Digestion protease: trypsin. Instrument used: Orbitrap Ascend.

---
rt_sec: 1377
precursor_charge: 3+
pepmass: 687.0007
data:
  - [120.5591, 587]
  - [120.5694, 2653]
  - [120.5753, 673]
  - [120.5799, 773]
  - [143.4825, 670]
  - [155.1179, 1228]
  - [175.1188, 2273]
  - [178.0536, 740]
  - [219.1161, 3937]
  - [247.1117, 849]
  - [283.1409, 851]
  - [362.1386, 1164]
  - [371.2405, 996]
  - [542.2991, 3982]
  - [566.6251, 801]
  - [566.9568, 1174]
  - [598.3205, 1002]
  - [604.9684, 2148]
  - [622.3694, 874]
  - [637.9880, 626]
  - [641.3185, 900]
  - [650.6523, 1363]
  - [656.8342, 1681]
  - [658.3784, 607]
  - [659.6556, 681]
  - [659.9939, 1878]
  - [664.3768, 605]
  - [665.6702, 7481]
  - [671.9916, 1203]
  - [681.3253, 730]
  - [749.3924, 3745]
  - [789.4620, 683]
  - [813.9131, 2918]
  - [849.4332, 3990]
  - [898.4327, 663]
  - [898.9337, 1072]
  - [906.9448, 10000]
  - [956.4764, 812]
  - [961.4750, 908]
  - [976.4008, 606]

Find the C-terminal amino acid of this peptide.
R, arginine.

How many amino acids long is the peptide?
It has 17 residues.

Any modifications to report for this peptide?
Yes, this peptide has oxidation on M1 and carbamidomethylation on K6.

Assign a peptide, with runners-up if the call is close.
M(ox)VDAEK(cam)NDANIREEPVR
Assignment confidence: strong

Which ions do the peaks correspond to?
y1 175.1188; a2 219.1161; b2 247.1117; b3 362.1386; y3 371.2405; y9²⁺ 542.2991; y14³⁺ 566.6251; y14³⁺ isotope 566.9568; y15³⁺ 604.9684; y16³⁺ 637.9880; y11²⁺ 656.8342; p-CH4SO³⁺ 665.6702; p-NH3³⁺ 681.3253; y12²⁺ 749.3924; y13²⁺ 813.9131; y14²⁺ 849.4332; y15-NH3²⁺ 898.4327; y15-NH3²⁺ isotope 898.9337; y15²⁺ 906.9448; y16²⁺ 956.4764; b8 976.4008